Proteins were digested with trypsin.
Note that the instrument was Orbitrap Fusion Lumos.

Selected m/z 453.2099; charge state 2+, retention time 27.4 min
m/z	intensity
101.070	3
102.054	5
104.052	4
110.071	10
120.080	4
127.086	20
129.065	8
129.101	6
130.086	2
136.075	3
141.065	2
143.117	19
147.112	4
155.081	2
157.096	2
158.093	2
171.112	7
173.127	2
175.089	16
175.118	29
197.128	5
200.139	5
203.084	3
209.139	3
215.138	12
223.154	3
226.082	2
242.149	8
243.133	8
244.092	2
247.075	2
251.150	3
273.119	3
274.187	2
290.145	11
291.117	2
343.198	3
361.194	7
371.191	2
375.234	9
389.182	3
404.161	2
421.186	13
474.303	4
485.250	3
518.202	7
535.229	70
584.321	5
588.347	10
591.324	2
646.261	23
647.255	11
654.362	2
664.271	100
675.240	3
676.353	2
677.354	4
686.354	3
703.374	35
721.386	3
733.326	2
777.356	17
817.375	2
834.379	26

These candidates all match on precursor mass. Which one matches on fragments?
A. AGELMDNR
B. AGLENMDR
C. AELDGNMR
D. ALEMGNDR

Answer: B (AGLENMDR). Counting the matched b and y ions gives 7 for A, 11 for B, 2 for C and 3 for D.

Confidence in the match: 0.99
Matched peaks:
a2+	101.07
E immonium	102.05
M immonium	104.05
b2+	129.07
internal GL-CO	143.12
y1-NH3+	158.09
internal GL	171.11
y1+	175.12
internal LE-CO	215.14
internal EN-H2O	226.08
b3+	242.15
internal LE	243.13
internal EN	244.09
internal MD	247.08
y2-NH3+	273.12
y2+	290.15
a4+	343.20
b4+	371.19
y6++	389.18
y3-NH3+	404.16
y3+	421.19
y4-NH3+	518.20
y4+	535.23
y5-H2O+	646.26
y5+	664.27
y6+	777.36
y7+	834.38